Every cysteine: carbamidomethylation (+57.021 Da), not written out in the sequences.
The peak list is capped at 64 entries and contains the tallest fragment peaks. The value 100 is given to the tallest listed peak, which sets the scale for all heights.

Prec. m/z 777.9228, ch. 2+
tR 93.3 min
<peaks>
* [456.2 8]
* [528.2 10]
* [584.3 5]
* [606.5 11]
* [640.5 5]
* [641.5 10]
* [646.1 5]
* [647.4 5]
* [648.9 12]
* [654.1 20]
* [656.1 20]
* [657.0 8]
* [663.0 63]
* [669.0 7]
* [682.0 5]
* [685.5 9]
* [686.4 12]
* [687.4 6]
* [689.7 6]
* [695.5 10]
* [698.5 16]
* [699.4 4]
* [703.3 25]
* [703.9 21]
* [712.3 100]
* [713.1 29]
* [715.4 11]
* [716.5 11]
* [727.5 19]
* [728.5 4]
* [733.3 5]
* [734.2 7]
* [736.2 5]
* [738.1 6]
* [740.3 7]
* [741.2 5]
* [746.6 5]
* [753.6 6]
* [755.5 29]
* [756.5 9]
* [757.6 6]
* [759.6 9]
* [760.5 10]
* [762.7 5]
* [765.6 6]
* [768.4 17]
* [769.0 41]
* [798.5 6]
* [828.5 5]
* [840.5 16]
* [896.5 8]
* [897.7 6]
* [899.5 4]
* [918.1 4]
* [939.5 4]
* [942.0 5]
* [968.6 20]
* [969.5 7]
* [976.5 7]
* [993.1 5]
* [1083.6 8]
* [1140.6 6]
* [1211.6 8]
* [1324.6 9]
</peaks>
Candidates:
* SPVDEKALQDQLVL (prob. 99%)
Chemical formula: C68H115N17O24
Theoretical neutral mass: 1553.8301 Da
Backbone bonds with an ion: 9 of 13
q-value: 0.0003
Measured neutral mass: 1553.831 Da
Termini: one end was not made by the enzyme
Residues the ladder does not order: S1-E5
Marked peaks: 715.4 [y6] | 828.5 [y7] | 899.5 [y8] | 528.2 [b5] | 727.5 [b7] | 840.5 [b8] | 968.6 [b9] | 1083.6 [b10] | 1211.6 [b11] | 606.5 [b11++] | 1324.6 [b12] | 663.0 [b12++] | 712.3 [b13++] | 698.5 [y6-NH3] | 769.0 [prec-H2O++] | 728.5 [b7 M+1] | 969.5 [b9 M+1]

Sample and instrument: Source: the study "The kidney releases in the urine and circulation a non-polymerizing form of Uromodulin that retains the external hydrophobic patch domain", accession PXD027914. In terms of species, the sample is from Homo sapiens. Sample conditions: method: Orbitrap Fusion Lumos, chymotrypsin digest, CID. Proteolysis was carried out with chymotrypsin. Fragmentation was done with CID. Fragment tolerance: 0.5 m/z.